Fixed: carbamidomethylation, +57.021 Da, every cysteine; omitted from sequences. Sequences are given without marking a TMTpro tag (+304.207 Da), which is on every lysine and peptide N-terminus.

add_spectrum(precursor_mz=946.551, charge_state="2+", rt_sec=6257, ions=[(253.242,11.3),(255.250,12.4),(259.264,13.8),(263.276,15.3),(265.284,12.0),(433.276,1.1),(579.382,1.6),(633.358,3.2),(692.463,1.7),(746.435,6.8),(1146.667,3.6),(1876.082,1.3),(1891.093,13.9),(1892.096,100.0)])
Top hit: QEAIPEEVIQK
Match confidence: probable, 90%
Close rivals: n/a
Calculated mass: 1891.0912 Da
Backbone bonds with an ion: 5 of 10
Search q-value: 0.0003
Assigned peaks: y2 at 579.382 | y3 at 692.463 | y7 at 1146.667 | b1 at 433.276 | b3 at 633.358 | b4 at 746.435 | precursor at 1892.096

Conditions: Organism of origin: Cricetulus griseus. Conditions of this sample: run type: fraction series; strain: CHO-K1 GS; material: cells; extract: tryptic peptides, high pH reversed-phase fraction; fraction: fraction 2. Peptides were generated by digestion with trypsin. Source instrument: timsTOF Pro.